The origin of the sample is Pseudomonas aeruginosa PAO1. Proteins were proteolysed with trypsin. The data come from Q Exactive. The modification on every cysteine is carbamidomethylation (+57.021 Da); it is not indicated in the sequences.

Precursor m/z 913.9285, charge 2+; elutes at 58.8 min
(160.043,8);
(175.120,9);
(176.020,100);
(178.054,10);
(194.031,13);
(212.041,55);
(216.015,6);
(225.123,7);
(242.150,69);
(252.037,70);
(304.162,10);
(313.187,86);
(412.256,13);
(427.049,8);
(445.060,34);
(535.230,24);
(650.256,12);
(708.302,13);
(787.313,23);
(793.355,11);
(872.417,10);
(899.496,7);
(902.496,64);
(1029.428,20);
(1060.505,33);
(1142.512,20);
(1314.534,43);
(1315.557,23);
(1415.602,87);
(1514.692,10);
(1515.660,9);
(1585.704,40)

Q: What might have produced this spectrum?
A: LQAVTGDLNQHDCAER
Confidence in the match: almost certain, 99%
Lower-ranked matches: n/a

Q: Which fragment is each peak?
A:
mz,ion
175.120,y1
225.123,b2-NH3
242.150,b2
304.162,y2
313.187,b3
412.256,b4
535.230,y4
650.256,y5
708.302,y12++
787.313,y6
793.355,y14++
1142.512,y9
1415.602,y12
1585.704,y14

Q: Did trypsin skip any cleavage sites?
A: Zero.

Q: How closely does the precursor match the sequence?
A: Theory gives m/z 913.9261; the error is then +2.6 ppm.

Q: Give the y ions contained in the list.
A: y1, y2, y4, y5, y6, y9, y12 and y14.